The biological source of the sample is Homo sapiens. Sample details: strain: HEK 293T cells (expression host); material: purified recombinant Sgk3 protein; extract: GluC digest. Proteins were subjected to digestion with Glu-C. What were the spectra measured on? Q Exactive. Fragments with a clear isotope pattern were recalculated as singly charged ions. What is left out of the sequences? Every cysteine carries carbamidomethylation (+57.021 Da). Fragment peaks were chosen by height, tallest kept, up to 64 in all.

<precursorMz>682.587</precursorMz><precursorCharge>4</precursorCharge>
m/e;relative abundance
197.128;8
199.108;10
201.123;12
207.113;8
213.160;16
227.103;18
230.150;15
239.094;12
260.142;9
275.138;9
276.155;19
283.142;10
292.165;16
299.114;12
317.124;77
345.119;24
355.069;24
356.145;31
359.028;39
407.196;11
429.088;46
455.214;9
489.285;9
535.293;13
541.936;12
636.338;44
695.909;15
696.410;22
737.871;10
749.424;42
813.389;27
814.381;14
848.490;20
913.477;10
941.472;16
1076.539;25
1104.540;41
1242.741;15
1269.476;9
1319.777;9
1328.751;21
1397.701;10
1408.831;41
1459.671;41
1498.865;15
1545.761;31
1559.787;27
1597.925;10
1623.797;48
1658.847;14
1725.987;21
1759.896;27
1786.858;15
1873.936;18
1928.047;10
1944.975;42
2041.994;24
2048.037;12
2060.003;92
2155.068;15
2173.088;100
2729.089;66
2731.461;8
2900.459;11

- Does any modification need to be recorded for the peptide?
  Yes, the peptide bears oxidation on M16.

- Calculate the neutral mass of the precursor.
  2726.319 Da [(m/z − 1.00728) × 4].

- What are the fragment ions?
  b2-NH3 = 275.138, y2 = 276.155, b2 = 292.165, int. PEE = 356.145, y3 = 407.196, int. PEEV = 455.214, int. TKMK = 489.285, y4 = 535.293, y14^3+ = 541.936, y5 = 636.338, y6 = 749.424, b14-H2O^2+ = 814.381, y7 = 848.490, a8 = 913.477, b8 = 941.472, a9 = 1076.539, b9 = 1104.540, y12 = 1397.701, b12 = 1459.671, y14-CH4SO = 1559.787, y14 = 1623.797, y15 = 1786.858

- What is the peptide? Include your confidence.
  YKGETKSFYPEEVSSM[Oxidation]VLTKMKE [0.99]

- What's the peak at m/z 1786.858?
  m/z 1786.858 is assigned as y15, that is, the last 15 residues (YPEEVSSMVLTKMKE), charge 1+.

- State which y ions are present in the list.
  y2, y3, y4, y5, y6, y7, y12, y14 and y15.

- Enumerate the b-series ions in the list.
  b2, b8, b9 and b12.

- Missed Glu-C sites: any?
  n = 3; after E4, E11 and E12.